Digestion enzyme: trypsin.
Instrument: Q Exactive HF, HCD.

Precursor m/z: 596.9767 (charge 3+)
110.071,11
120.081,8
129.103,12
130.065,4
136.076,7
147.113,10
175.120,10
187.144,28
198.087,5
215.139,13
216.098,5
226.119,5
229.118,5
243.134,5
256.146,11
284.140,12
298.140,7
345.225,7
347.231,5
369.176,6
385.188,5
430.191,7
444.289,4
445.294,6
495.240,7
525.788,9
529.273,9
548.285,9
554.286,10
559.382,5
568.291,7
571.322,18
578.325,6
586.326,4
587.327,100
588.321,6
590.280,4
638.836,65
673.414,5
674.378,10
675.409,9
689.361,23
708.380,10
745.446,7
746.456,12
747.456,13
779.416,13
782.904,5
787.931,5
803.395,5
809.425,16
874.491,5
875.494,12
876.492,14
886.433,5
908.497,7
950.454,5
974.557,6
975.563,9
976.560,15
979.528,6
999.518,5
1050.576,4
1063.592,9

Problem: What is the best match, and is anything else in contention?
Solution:
* AGPWTPEAAVTHPEAVR | 90%

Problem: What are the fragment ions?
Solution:
- 175.120: y1
- 345.225: y3
- 571.322: y5
- 708.380: y6
- 809.425: y7
- 908.497: y8
- 979.528: y9
- 1050.576: y10
- 525.788: y10²⁺
- 638.836: y12²⁺
- 689.361: y13²⁺
- 554.286: y15³⁺
- 226.119: b3
- 495.240: b5-H2O
- 298.140: int. PEA
- 369.176: int. PEAA
- 385.188: int. PWT
- 110.071: Imm-H